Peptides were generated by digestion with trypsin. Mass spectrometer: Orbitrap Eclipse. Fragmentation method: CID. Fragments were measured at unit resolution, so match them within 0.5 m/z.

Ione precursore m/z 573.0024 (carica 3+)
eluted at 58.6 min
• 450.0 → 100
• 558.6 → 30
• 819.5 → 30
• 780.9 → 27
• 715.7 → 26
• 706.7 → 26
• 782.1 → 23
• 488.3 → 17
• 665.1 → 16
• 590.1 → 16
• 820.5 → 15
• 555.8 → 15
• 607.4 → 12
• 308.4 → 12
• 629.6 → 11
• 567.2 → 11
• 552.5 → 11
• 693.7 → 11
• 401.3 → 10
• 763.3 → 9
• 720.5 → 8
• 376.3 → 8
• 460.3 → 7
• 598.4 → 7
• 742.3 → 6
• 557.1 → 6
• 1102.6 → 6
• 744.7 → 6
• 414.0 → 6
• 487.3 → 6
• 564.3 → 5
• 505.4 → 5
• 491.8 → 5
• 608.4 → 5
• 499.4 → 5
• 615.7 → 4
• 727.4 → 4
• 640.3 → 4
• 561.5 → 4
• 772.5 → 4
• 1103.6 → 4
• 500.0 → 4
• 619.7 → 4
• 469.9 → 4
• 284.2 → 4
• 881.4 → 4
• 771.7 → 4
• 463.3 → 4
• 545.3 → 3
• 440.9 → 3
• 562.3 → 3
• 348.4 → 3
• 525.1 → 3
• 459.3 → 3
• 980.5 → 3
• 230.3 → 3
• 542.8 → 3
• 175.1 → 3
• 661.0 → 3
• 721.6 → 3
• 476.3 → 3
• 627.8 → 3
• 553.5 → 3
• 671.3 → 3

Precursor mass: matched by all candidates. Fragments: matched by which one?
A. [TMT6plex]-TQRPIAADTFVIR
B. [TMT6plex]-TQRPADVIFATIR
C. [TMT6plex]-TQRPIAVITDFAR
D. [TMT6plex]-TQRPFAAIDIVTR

Answer B: [TMT6plex]-TQRPADVIFATIR.

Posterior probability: 99%
Assignments: b6++ = 450.0, y7 = 819.5, b11++ = 715.7, b11-H2O++ = 706.7, b10++ = 665.1, y7 isotope = 820.5, b8++ = 555.8, y5 = 607.4, b3++ = 308.4, b9++ = 629.6, precursor-H2O+++ = 567.2, y7-H2O++ = 401.3, y6 = 720.5, y4 = 460.3, b3-NH3 = 598.4, y10 = 1102.6, y5 isotope = 608.4, b7++ = 499.4, y10 isotope = 1103.6, b2 = 459.3, y1 = 175.1, y6 isotope = 721.6